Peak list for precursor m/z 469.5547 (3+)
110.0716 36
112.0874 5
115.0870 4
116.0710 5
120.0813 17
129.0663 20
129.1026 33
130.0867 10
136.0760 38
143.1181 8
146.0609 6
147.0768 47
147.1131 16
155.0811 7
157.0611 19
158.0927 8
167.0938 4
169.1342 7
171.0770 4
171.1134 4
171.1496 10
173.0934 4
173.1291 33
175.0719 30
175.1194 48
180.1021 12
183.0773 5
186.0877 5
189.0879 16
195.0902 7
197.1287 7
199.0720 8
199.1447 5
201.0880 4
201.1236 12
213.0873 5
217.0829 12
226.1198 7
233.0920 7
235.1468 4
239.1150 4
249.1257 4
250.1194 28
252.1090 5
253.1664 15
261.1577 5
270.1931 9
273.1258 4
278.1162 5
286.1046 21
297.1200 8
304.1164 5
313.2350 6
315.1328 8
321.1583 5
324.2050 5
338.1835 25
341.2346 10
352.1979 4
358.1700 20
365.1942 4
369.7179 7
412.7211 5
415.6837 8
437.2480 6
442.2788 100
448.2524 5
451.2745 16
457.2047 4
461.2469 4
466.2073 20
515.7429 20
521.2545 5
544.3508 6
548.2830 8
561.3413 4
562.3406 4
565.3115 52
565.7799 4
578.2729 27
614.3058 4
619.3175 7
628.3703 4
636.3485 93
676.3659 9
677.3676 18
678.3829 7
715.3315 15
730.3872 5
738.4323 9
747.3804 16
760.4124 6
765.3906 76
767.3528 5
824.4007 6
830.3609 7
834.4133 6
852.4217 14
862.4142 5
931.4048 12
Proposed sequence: NYVVTDHGSC[+57.0215]VR
Estimated confidence: 0.99
Chemical formula: C58H91N19O20S; Mass error: +1.0 ppm; Protein: Epidermal growth factor receptor (EGFR, P00533); Protein positions: 298-309; Species: Homo sapiens; Stretches of unproven order: N1-Y2, S9-V11
Fragment annotation:
110.0716: H immonium
112.0874: R-NH3 immonium
136.0760: Y immonium
158.0927: y1-NH3
175.1194: y1
250.1194: a2
278.1162: b2
358.1700: y6^2
415.6837: y7^2
457.2047: y8-H2O^2
466.2073: y8^2
515.7429: y9^2
521.2545: y4
578.2729: y5
715.3315: y6
830.3609: y7
931.4048: y8

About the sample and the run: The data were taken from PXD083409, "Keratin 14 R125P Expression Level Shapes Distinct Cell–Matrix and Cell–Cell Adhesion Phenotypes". Sample origin: Homo sapiens. Recorded for this sample: material: integrin adhesion complexes from keratinocytes; time: 72 h culture; extract: DTBP-crosslinked integrin adhesion complex isolation, in-gel trypsin digestion. Cleaved with trypsin. Spectra were acquired on Q Exactive HF.